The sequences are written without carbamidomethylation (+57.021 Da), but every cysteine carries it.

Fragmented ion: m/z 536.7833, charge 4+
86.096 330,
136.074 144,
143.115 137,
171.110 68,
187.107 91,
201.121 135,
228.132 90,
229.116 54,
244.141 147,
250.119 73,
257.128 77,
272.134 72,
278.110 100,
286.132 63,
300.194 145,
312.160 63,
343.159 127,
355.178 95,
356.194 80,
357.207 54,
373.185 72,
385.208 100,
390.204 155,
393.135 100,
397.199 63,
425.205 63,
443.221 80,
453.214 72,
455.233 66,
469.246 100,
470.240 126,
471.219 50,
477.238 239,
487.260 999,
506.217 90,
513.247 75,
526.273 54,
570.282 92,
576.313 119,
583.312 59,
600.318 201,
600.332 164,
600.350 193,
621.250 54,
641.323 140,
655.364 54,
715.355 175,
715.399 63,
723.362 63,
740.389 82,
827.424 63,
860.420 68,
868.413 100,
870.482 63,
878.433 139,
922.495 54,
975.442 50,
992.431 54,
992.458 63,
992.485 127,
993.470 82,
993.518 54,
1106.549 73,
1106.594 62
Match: GIDVQQVSLVINYDLPTNR [0.99]
PTMs: none
Formula: C94H154N26O31
Monoisotopic mass: 2143.1273 Da
Intensity explained: 57%
Cleavages seen: 10 of 18
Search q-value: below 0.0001
Measured neutral mass: 2143.104 Da
Matched peaks: y_4 at 487.260; imm. L/I at 86.096; y_5 at 600.350; y_3 at 390.204; imm. Y at 136.074; b_6 at 641.323; y_7 at 878.433; int SL at 201.121; int DVQ at 343.159; y_8 at 992.485; y_4-NH3 at 470.240; int NY at 278.110; b_4 at 385.208; y_4-H2O at 469.246; int VS at 187.107; int VQ at 228.132; b_7 at 740.389; int VQQ at 356.194; int QQVS at 443.221; int NY-CO at 250.119; y_2-NH3 at 272.134; y_3-NH3 at 373.185; y_7-H2O at 860.420; b_2 at 171.110; b_7-NH3 at 723.362; b_8 at 827.424; y_5-NH3 at 583.312; int ID at 229.116; b_9-H2O at 922.495; int DVQQ at 471.219; y_8-NH3 at 975.442

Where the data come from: Origin (species): Homo sapiens. Tryptic digest of 4 µg cell lysate injected directly onto a 2 m, 100 µm i.d. monolithic silica C18 capillary column; 8 h gradient at 500 nL/min; TripleTOF 5600. The proteins underwent trypsin digestion. Recorded on TripleTOF 5600.